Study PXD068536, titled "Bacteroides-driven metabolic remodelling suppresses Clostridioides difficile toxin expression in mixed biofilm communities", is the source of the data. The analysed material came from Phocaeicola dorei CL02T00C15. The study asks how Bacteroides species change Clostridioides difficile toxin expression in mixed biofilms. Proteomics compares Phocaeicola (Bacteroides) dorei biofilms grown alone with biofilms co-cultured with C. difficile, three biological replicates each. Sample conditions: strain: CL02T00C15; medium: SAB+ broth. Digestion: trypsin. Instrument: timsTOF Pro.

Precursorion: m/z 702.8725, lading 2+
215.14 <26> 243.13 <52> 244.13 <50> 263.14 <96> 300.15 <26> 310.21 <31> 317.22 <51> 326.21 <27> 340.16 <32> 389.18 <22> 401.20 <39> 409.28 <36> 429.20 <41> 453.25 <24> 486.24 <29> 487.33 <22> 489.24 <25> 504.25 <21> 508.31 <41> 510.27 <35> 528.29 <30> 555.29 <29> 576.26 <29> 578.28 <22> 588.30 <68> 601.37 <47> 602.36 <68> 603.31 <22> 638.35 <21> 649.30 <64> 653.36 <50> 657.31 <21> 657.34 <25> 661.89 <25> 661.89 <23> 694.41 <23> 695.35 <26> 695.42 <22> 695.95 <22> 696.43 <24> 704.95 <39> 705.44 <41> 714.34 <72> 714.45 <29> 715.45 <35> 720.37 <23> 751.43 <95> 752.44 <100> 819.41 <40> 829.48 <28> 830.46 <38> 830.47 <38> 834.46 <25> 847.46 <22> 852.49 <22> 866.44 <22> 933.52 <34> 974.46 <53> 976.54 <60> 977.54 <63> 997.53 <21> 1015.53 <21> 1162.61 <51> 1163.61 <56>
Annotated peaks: y9 M+1 977.54, y9 976.54, y11 M+1 1163.61, b2 243.13, y11 1162.61, y3 317.22, y6 601.37, b4 429.20, a4 401.20, y7 714.45, b5 576.26, y8 829.48, b3 300.15, a2 215.14, y5 487.33
Putative IDs:
1) LEGEFDLNGILGK (99%)
Bonds covered: 8 of 12